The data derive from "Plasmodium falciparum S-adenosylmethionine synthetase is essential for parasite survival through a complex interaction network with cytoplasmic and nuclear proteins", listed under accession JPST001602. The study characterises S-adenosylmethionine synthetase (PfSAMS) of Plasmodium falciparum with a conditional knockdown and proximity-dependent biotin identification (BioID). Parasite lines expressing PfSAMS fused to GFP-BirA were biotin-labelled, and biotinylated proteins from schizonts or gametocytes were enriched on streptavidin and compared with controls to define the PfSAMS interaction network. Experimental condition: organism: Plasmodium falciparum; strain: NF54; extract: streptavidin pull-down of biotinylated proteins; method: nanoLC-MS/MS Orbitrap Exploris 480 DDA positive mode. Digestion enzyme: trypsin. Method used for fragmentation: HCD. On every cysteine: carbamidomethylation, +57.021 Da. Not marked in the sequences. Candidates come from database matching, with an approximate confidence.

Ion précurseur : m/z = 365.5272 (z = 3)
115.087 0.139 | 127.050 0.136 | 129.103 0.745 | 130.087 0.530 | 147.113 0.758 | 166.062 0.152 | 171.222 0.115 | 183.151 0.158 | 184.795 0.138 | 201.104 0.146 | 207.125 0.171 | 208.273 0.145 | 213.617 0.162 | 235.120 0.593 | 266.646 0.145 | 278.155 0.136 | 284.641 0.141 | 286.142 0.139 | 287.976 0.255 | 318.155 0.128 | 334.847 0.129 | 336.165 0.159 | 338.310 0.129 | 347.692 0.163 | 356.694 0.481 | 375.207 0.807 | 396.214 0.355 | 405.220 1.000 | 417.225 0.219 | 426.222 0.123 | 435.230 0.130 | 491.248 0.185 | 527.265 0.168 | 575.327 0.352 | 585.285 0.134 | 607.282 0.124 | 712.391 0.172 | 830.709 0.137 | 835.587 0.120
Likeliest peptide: IGDPHTVPMK [very high]
Modifications: none
Monoisotopic mass: 1093.5590 Da
Intensity explained: 65%
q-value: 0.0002
Order taken from the database: G2-D3, T6-V7
Assignments:
129.103	y1-H2O
130.087	y1-NH3
147.113	y1
207.125	int PH-CO
235.120	int PH
278.155	y2
286.142	b3
347.692	y6-H2O(2+)
356.694	y6(2+)
375.207	y3
396.214	y7-H2O(2+)
405.220	y7(2+)
491.248	y9(2+)
575.327	y5
712.391	y6